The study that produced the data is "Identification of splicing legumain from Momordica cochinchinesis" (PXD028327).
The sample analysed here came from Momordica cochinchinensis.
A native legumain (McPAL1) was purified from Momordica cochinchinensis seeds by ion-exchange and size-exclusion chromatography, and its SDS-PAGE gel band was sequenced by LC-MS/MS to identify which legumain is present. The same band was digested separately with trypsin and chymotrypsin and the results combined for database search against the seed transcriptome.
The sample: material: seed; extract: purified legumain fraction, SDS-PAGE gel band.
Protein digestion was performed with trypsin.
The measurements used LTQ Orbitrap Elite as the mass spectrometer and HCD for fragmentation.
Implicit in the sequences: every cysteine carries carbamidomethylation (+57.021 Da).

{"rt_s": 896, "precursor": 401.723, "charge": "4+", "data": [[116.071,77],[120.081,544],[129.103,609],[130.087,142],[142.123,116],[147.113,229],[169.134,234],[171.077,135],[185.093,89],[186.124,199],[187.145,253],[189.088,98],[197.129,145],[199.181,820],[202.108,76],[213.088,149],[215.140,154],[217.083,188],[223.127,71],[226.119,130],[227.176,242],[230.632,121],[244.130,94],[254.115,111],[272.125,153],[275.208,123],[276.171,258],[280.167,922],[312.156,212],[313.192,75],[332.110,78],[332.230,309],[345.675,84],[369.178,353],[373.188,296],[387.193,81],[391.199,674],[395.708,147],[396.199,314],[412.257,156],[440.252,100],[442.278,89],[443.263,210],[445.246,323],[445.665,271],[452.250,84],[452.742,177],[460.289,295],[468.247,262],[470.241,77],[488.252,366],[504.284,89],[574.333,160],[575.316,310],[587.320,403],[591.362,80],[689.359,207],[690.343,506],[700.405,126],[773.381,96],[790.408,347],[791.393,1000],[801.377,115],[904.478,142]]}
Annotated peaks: 120.081 = immonium F, 129.103 = y1-18, 130.087 = y1-17, 147.113 = y1, 169.134 = int PV-28, 185.093 = int DP-28, 186.124 = int GK, 187.145 = int LT-28, 189.088 = int TD-28, 197.129 = int PV, 199.181 = int LL-28, 213.088 = int DP, 215.140 = int LT, 217.083 = int TD, 227.176 = int LL, 244.130 = int KD, 275.208 = y2, 276.171 = b2, 312.156 = int DPV, 332.110 = int TDN[Deamidated], 332.230 = y3, 345.675 = y6^2, 373.188 = b3-18, 387.193 = y7-18^2, 391.199 = b3, 396.199 = y7^2, 440.252 = int KDPV, 442.278 = y4-18, 443.263 = y4-17, 452.742 = y8^2, 460.289 = y4, 470.241 = b4-18, 488.252 = b4, 575.316 = y5, 587.320 = b5, 690.343 = y6, 700.405 = b6, 773.381 = y7-18, 791.393 = y7, 904.478 = y8
Potential peptides:
1. FKDPVLLTDN[Deamidated]QGKK - very strong
Modified residues: deamidation on N10
Elemental formula: C72H118N18O23
From protein: rRNA N-glycosylase (LOC111023563, A0A6J1DRD7)
Residues: 237-250
Residues the ladder does not order: F1-K2